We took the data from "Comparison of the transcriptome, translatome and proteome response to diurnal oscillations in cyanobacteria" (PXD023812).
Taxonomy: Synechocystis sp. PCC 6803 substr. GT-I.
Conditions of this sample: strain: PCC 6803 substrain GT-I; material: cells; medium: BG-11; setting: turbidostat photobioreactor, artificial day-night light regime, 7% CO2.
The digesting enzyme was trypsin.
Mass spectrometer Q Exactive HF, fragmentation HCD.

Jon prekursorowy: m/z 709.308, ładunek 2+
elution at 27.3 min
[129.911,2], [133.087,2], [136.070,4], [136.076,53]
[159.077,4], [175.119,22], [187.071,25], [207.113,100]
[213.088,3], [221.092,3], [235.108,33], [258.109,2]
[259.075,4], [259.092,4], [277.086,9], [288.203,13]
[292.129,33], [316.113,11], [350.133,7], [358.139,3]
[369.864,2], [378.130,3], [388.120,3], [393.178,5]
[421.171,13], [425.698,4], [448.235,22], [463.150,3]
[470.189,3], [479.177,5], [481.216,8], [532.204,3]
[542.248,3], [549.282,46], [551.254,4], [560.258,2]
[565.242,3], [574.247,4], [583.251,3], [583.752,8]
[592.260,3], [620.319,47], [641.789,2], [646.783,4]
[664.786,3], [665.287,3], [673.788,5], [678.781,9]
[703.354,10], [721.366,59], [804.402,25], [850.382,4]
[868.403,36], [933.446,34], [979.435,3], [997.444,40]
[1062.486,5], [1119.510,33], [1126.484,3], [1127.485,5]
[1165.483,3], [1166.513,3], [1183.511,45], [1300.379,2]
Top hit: AYGEEM[Oxidation]TATC[Carbamidomethyl]LR - 0.99
Mods: oxidation on M6 and carbamidomethylation on C10 | Molecular formula: C57H92N16O22S2 | Explained intensity: 91% | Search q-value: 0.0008 | Protein match: Allophycocyanin alpha chain (apcA, Q01951) | Position in protein: 72-83 | Protein's organism: Synechocystis sp. | Specificity: one end was not made by the enzyme | Residues whose order the peaks leave open: none
Fragment annotation: 175.119 y1 | 288.203 y2 | 448.235 y3 | 549.282 y4 | 620.319 y5 | 721.366 y6 | 868.403 y7 | 997.444 y8 | 1126.484 y9 | 1183.511 y10 | 592.260 y10^2 | 673.788 y11^2 | 235.108 b2 | 292.129 b3 | 421.171 b4 | 703.354 y6-H2O | 804.402 y7-CH4SO | 850.382 y7-H2O | 425.698 y7-H2O^2 | 933.446 y8-CH4SO | 979.435 y8-H2O | 1062.486 y9-CH4SO | 1119.510 y10-CH4SO | 560.258 y10-CH4SO^2 | 583.251 y10-H2O^2 | 641.789 y11-CH4SO^2 | 664.786 y11-H2O^2 | 532.204 b5-H2O | 207.113 a2 | 393.178 a4 | 159.077 GE-CO internal | 187.071 GE internal | 221.092 YG internal | 259.075 EM[Oxidation]-H2O internal | 259.092 EE internal | 277.086 EM[Oxidation] internal | 316.113 GEE internal | 350.133 YGE internal | 378.130 EM[Oxidation]T internal | 463.150 GEEM[Oxidation] internal | 479.177 YGEE internal | 136.076 immonium Y | 665.287 y11-H2O^2 iso1